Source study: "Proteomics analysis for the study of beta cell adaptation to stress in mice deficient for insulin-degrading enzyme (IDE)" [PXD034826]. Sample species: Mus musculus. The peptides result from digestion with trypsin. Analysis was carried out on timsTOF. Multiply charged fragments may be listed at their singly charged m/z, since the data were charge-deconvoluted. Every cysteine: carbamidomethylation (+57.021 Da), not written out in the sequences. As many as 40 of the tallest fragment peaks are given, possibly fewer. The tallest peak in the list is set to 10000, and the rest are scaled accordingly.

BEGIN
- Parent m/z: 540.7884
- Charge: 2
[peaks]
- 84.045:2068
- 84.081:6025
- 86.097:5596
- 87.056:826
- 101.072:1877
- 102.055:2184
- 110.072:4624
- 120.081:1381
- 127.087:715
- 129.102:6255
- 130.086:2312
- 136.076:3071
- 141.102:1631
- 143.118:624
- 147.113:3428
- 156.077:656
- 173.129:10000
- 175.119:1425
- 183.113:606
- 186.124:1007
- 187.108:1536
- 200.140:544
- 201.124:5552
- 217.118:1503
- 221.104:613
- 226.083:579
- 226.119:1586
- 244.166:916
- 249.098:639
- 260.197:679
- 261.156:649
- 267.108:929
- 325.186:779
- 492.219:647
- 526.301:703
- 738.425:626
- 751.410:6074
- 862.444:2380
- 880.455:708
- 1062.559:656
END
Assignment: SLEPQHELK
Reliability: 99%
Alternative assignments: nothing close
PTMs: none; Formula: C47H77N13O16; Explained intensity: 77%; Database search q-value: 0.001; Source protein: Vesicle-associated membrane protein-associated protein B (Vapb, Q9QY76); Taxon: Mus musculus; Measured neutral mass: 1079.562 Da; Cleavage: one end was not made by the enzyme; Residues the ladder does not order: S1-L2, P4-Q5, H6-E7
Marked peaks: 173.129 = a2 | 129.102 = y1-H2O | 751.410 = y6 | 84.081 = imm K-NH3 | 86.097 = imm L/I | 201.124 = b2 | 110.072 = imm H | 147.113 = y1 | 862.444 = y7-H2O | 130.086 = y1-NH3 | 102.055 = imm E | 84.045 = imm E-H2O | 101.072 = imm Q | 226.119 = internal PQ | 267.108 = internal HE | 880.455 = y7 | 526.301 = y4 | 260.197 = y2 | 492.219 = internal EPQH | 249.098 = internal HE-H2O | 183.113 = b2-H2O